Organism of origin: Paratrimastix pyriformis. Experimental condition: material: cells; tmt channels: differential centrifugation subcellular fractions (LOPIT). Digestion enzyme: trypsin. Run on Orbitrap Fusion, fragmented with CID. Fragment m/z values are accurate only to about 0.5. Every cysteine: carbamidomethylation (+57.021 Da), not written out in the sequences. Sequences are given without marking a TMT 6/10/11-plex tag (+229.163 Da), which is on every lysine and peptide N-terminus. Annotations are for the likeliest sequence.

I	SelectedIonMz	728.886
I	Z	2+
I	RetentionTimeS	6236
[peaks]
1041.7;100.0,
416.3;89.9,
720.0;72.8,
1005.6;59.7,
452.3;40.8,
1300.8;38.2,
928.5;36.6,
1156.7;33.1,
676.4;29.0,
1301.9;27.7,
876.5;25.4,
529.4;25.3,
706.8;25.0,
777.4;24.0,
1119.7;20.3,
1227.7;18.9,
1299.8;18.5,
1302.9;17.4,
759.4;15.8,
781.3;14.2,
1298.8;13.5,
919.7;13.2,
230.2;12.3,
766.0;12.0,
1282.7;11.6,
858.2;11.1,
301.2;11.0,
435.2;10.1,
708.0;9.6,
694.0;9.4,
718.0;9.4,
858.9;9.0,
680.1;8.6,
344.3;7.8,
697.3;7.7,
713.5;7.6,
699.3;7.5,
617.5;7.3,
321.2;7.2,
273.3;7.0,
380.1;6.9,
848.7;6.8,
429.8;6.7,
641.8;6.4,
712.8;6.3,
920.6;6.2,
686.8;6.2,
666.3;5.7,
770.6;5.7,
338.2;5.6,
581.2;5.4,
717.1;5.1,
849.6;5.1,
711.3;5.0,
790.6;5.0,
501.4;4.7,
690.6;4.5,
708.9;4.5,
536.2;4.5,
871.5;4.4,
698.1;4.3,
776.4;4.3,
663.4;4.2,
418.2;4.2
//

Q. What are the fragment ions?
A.
| m/z | ion |
|---|---|
| 338.2 | y2 |
| 452.3 | y3 |
| 581.2 | y4 |
| 781.3 | y6 |
| 928.5 | y7 |
| 1041.7 | y8 |
| 1156.7 | y9 |
| 301.2 | b1 |
| 416.3 | b2 |
| 529.4 | b3 |
| 676.4 | b4 |
| 777.4 | b5 |
| 876.5 | b6 |
| 1005.6 | b7 |
| 1119.7 | b8 |
| 1282.7 | b9 |
| 321.2 | y2-NH3 |
| 435.2 | y3-NH3 |
| 663.4 | y5-NH3 |
| 273.3 | a1 |
| 501.4 | a3 |
| 720.0 | prec-H2O^2 |

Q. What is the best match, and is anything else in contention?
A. ADIFTVENYR
Probability: 0.99

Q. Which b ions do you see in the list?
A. b1, b2, b3, b4, b5, b6, b7, b8 and b9.

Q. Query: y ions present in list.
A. y2, y3, y4, y6, y7, y8 and y9.

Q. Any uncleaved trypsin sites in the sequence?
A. Zero missed sites.